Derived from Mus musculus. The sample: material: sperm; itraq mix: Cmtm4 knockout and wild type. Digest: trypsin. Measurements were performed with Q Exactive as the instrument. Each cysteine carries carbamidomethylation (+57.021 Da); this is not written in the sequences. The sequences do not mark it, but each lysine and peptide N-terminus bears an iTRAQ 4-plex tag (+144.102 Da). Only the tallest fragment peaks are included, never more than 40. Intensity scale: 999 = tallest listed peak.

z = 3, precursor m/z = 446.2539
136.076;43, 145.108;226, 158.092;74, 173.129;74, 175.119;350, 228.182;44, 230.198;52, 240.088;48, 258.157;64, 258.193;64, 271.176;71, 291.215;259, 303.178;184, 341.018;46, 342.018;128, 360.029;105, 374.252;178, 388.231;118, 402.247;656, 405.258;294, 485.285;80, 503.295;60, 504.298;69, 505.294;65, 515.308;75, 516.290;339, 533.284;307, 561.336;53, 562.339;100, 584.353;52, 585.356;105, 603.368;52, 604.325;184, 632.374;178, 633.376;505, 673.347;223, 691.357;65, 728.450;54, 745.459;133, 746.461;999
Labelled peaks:
291.215 → y1 +K
405.258 → y2 +N
303.178 → b2 +SA
402.247 → b3 +V
533.284 → b4 +M
604.325 → b5 +A
691.357 → b6 +S
388.231 → y2-NH3
515.308 → y3-H2O
516.290 → y3-NH3
673.347 → b6-H2O
374.252 → a3
505.294 → a4
145.108 → intact tag
First choice: SAVMASLQNK 0.99
Formula: C51[13C]6H101N15[15N]2O17S | Monoisotopic mass: 1335.7424 Da | Precursor error: -1.9 ppm | Share of listed intensity explained: 47% | Protein match: Probable isocitrate dehydrogenase [NAD] gamma 2, mitochondrial (Q8BPC6) | Location: 347-356 | Species: Mus musculus | Observed mass: 1335.740 Da